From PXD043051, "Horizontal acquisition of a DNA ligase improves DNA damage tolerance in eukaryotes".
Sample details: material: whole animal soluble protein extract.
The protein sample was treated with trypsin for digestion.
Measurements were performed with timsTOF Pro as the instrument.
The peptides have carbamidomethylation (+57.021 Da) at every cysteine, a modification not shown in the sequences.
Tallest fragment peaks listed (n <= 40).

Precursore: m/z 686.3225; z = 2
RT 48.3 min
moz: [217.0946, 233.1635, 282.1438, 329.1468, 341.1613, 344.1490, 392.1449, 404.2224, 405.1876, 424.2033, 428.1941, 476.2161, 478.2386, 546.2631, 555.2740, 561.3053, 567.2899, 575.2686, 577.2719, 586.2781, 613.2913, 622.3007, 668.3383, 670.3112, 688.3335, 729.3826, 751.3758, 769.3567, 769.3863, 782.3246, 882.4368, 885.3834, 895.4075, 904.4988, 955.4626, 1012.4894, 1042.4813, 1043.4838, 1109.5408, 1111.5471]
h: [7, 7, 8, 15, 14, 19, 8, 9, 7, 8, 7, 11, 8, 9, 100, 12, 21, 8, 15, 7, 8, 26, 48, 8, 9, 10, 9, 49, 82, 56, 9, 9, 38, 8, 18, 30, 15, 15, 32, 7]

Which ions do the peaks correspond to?
internal PGW at 341.1613 | y3 at 404.2224 | y7(2+) at 478.2386 | y9-H2O(2+) at 546.2631 | y9(2+) at 555.2740 | y4 at 567.2899 | y5 at 668.3383 | y6-H2O at 751.3758 | y6 at 769.3863 | y7 at 955.4626 | y8 at 1012.4894 | y9 at 1109.5408

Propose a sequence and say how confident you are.
FDPGWTTYTQR [0.99]

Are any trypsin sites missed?
No, none.